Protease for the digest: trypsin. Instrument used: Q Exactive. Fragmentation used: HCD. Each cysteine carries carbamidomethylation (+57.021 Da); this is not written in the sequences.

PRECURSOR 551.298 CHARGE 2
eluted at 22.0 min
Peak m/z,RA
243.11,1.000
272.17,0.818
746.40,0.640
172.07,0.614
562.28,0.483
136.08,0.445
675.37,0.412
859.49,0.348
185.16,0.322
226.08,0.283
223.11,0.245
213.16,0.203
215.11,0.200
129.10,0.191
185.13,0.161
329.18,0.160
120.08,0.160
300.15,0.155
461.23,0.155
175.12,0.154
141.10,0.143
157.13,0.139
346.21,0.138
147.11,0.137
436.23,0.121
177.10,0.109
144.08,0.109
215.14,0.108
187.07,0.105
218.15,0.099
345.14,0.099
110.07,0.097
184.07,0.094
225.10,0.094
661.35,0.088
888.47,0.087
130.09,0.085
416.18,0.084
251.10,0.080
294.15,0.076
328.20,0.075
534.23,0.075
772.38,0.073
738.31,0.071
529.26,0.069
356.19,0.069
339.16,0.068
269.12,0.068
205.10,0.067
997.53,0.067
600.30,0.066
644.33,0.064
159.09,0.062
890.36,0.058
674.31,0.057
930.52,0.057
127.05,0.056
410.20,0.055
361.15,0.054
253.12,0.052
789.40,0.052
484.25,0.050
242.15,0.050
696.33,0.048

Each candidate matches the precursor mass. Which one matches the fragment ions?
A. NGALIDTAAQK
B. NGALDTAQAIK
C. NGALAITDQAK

The answer is C. Matching b and y ions: 8 for A, 7 for B and 12 for C.

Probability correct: 99%
Interpreted peaks:
y1: 147.11
y2: 218.15
y3: 346.21
y4: 461.23
y5: 562.28
y6: 675.37
y7: 746.40
y8: 859.49
y9: 930.52
b2: 172.07
b3: 243.11
b4: 356.19
y1-H2O: 129.10
y1-NH3: 130.09
y3-H2O: 328.20
y3-NH3: 329.18
b3-H2O: 225.10
b3-NH3: 226.08
b4-NH3: 339.16
b5-NH3: 410.20
a2: 144.08
a3: 215.11
int. AL-CO: 157.13
int. AL: 185.13
int. IT: 215.14
int. GAL: 242.15
int. TDQ: 345.14
int. TDQA: 416.18